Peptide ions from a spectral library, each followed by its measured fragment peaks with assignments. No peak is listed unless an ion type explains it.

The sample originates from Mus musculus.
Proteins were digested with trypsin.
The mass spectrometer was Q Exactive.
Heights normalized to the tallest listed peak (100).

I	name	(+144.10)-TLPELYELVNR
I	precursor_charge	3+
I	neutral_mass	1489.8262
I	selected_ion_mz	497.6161
Peak m/z & Height (%) & label \\
102.055 & 13 & Imm-E \\
136.076 & 100 & Imm-Y \\
145.108 & 10 & tag ion \\
158.092 & 5 & y1-NH3 \\
175.119 & 25 & y1 \\
215.139 & 5 & internal EL-CO \\
227.102 & 7 & internal PE \\
243.134 & 5 & internal EL \\
246.156 & 11 & b1 \\
265.118 & 7 & internal YE-CO \\
272.135 & 11 & y2-NH3 \\
289.162 & 15 & y2 \\
293.114 & 11 & internal YE \\
340.185 & 7 & internal LPE \\
359.241 & 38 & b2 \\
371.203 & 5 & y3-NH3 \\
388.230 & 30 & y3 \\
501.314 & 46 & y4 \\
557.342 & 6 & a4 \\
585.337 & 63 & b4 \\
612.347 & 12 & y5-H2O \\
630.358 & 44 & y5 \\
670.421 & 5 & a5 \\
698.421 & 28 & b5 \\
793.420 & 22 & y6 \\
Certainty: confident, 99%

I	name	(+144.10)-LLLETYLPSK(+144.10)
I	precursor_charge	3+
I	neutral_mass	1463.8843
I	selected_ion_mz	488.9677
Peak m/z & Height (%) & label \\
136.076 & 85 & Imm-Y \\
145.108 & 17 & tag ion \\
230.198 & 5 & a1 \\
238.153 & 28 & y3 2+ \\
258.193 & 18 & b1 \\
291.215 & 100 & y1 \\
360.236 & 5 & y2-H2O \\
371.277 & 29 & b2 \\
378.247 & 64 & y2 \\
456.366 & 8 & a3 \\
457.290 & 5 & y3-H2O \\
475.300 & 100 & y3 \\
484.362 & 31 & b3 \\
613.404 & 43 & b4 \\
696.442 & 67 & b5-H2O \\
714.454 & 26 & b5 \\
859.505 & 6 & b6-H2O \\
Certainty: confident, 99%

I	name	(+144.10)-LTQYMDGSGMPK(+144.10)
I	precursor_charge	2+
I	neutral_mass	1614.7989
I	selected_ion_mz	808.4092
Peak m/z & Height (%) & label \\
136.076 & 12 & Imm-Y \\
145.109 & 44 & tag ion \\
230.113 & 5 & internal TQ \\
230.198 & 6 & a1 \\
258.193 & 11 & b1 \\
291.215 & 30 & y1 \\
341.231 & 3 & b2-H2O \\
359.241 & 5 & b2 \\
388.267 & 100 & y2 \\
459.304 & 5 & a3 \\
469.289 & 5 & b3-H2O \\
487.299 & 22 & b3 \\
519.303 & 6 & y3 \\
576.329 & 5 & y4 \\
622.369 & 6 & a4 \\
633.337 & 4 & b4-NH3 \\
650.363 & 12 & b4 \\
663.363 & 4 & y5 \\
720.383 & 11 & y6 \\
835.408 & 5 & y7 \\
896.432 & 6 & b6 \\
966.447 & 3 & y8 \\
1129.511 & 4 & y9 \\
Certainty: confident, 99%

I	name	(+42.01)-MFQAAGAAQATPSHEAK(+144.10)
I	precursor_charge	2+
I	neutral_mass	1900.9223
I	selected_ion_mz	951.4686
Peak m/z & Height (%) & label \\
101.071 & 14 & Imm-Q \\
110.071 & 24 & Imm-H \\
120.081 & 100 & Imm-F \\
145.109 & 49 & tag ion \\
200.103 & 28 & internal AAG \\
274.187 & 32 & y1-NH3 \\
291.215 & 63 & y1 \\
321.127 & 25 & b2 \\
347.171 & 27 & internal FQA \\
362.252 & 55 & y2 \\
449.186 & 27 & b3 \\
491.294 & 18 & y3 \\
520.223 & 51 & b4 \\
715.391 & 17 & y5 \\
812.439 & 73 & y6 \\
Certainty: confident, 99%

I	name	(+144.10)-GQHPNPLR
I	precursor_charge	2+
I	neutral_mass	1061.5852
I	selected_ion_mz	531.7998
Peak m/z & Height (%) & label \\
110.071 & 59 & Imm-H \\
145.108 & 100 & tag ion \\
158.093 & 9 & y1-NH3 \\
175.119 & 68 & y1 \\
202.130 & 9 & b1 \\
330.189 & 25 & b2 \\
339.676 & 11 & b5 2+ \\
368.229 & 12 & y3-NH3 \\
385.256 & 10 & y3 \\
439.253 & 28 & a3 \\
467.248 & 19 & b3 \\
596.352 & 71 & y5 \\
678.346 & 13 & b5 \\
733.412 & 13 & y6 \\
Certainty: probable, 95%